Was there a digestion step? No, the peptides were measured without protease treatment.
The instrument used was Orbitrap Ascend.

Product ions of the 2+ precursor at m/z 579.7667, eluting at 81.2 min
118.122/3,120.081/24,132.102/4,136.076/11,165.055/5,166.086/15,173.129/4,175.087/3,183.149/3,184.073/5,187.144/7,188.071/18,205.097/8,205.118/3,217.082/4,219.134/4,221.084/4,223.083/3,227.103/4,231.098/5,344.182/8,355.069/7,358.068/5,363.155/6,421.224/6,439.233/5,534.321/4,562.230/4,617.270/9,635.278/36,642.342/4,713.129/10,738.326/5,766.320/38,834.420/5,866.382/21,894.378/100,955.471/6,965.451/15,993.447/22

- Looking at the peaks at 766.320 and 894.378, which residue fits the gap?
  Gap of 128.058 observed, consistent with residue mass 128.059 for glutamine (Q).

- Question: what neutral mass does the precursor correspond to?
  Neutral mass = 2 × (m/z − 1.00728) = 1157.519 Da.

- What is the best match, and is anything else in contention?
  RFDESMQVF (confident)

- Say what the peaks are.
  166.086 is y1; 635.278 is b5; 766.320 is b6; 894.378 is b7; 993.447 is b8; 617.270 is b5-H2O; 738.326 is a6; 866.382 is a7; 965.451 is a8; 217.082 is int(ES); 120.081 is immonium F

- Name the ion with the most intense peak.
  The m/z 894.378 peak is b7, meaning the first 7 residues (RFDESMQ), charge 1+.

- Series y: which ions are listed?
  y1.

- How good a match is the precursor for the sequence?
  We calculate m/z 579.7660, so the error is +1.1 ppm.